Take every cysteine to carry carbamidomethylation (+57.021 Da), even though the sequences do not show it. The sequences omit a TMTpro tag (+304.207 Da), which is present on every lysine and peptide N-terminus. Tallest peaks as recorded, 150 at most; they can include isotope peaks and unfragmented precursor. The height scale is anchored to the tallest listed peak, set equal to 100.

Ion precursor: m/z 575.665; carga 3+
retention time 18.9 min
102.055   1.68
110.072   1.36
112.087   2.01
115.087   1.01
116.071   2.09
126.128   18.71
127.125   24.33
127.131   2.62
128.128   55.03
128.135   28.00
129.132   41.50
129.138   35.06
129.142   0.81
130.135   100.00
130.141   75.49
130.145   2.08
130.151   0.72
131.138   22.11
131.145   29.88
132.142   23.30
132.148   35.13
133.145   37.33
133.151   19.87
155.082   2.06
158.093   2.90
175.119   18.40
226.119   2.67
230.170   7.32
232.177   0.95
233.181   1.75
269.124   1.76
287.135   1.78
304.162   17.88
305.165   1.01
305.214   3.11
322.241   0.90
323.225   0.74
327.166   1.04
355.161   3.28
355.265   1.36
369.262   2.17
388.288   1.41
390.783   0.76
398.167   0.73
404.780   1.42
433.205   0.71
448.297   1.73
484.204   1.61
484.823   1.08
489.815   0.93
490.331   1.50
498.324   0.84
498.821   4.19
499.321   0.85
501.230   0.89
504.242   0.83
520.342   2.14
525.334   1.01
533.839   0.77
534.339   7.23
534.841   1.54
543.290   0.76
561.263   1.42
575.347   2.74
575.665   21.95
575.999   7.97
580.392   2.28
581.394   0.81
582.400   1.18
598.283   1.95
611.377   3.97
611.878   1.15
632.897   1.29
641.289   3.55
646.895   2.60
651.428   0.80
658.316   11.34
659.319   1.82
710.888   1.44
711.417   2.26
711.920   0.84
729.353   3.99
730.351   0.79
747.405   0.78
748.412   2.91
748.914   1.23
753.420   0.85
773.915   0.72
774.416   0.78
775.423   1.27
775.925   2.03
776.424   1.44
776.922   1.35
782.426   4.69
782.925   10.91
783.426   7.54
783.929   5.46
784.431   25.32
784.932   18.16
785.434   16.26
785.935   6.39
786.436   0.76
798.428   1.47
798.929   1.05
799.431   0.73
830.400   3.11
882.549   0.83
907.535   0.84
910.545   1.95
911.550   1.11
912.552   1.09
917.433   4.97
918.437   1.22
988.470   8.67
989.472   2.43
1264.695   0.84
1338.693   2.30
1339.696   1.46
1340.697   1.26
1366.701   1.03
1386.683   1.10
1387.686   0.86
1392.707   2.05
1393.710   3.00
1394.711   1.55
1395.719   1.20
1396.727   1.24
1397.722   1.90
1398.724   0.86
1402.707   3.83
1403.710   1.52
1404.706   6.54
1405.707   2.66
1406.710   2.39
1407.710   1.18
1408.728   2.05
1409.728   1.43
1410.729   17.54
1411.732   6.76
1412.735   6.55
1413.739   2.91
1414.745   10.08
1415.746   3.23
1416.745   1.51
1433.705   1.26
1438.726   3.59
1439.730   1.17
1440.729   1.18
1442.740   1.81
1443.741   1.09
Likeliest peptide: KASTAPGAEER
Match confidence: high
Not ruled out: none
Matched intensity: 73%
Precursor neutral mass: 1723.973 Da
Peak identities: tag reporter 130.135 | tag reporter 130.141 | tag reporter 128.128 | tag reporter 129.132 | tag reporter 133.145 | tag reporter 132.148 | tag reporter 129.138 | tag reporter 131.145 | tag reporter 128.135 | tag reporter 127.125 | tag reporter 132.142 | tag reporter 131.138 | precursor+++ 575.665 | tag reporter 133.151 | tag reporter 126.128 | y1 175.119 | y2 304.162 | y6 658.316 | y10 988.470 | precursor+++ M+1 575.999 | b5++ 534.339 | y9 917.433 | b4++ 498.821 | y7 729.353 | b7++ 611.377 | y6-NH3 641.289 | internal PGAE 355.161 | y8 830.400 | whole tag 305.214 | y1-NH3 158.093 | internal APG 226.119 | tag reporter 127.131 | b8++ 646.895 | y10 M+1 989.472 | b9++ 711.417 | b1++ 369.262 | tag reporter 130.145 | R-NH3 immonium 112.087 | y6 M+1 659.319 | y2-NH3 287.135 | b3++ 448.297 | E immonium 102.055 | internal PGAEE 484.204 | b5++ M+1 534.841 | b2++ 404.780 | y5 561.263 | y9 M+1 918.437 | b7++ M+1 611.878 | internal TAPG 327.166 | y2 M+1 305.165 | b5-H2O++ 525.334 | b4-H2O++ 489.815 | b4++ M+1 499.321 | b9++ M+1 711.920 | y4 504.242 | tag reporter 129.142 | y7 M+1 730.351 | y3 433.205

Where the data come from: Cells lysed in strong lysis buffer, trypsin digestion, TMT labelling, glycopeptide enrichment with phenylboronic acid beads (glyco proteome), off-line pre-fractionation, nano-LC-MS/MS on Orbitrap (Q Exactive Plus / Exploris 480). Experimental condition: organism: Homo sapiens; influenza A virus; strain: A549; material: cells; fraction: F13. The peptides come from proteins digested with trypsin. The fragments were produced by HCD.